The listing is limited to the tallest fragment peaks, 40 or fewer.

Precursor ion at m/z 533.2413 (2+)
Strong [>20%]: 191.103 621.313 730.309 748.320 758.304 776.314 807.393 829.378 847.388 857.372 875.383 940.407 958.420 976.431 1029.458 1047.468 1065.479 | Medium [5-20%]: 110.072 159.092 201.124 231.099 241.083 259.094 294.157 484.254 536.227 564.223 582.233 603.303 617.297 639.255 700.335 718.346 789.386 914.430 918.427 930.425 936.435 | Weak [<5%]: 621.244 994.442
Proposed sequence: EEWHGHVTA 99%
Modified residues: none
Precursor error: +0.5 ppm
Bonds covered: 8 of 8
From protein: N-alpha-acetyltransferase 20 (NAA20, P61599)
Residues: 68-76
Protein's organism: Homo sapiens
Order not fixed by the main ion series: none
Fragment matches:
191.103 → y2
484.254 → y5
621.313 → y6
807.393 → y7
936.435 → y8
259.094 → b2
582.233 → b4
639.255 → b5
776.314 → b6
875.383 → b7
976.431 → b8
603.303 → y6-H2O
789.386 → y7-H2O
918.427 → y8-H2O
241.083 → b2-H2O
564.223 → b4-H2O
621.244 → b5-H2O
758.304 → b6-H2O
857.372 → b7-H2O
958.420 → b8-H2O
231.099 → a2
748.320 → a6
847.388 → a7
1065.479 → prec
201.124 → internal-VT
294.157 → internal-GHV
110.072 → Imm-H
159.092 → Imm-W

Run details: Biological source: Homo sapiens. Recorded for this sample: strain: HCT116; material: colon cancer cells. Digestion enzyme: none used. Spectra were acquired on Orbitrap Fusion Lumos.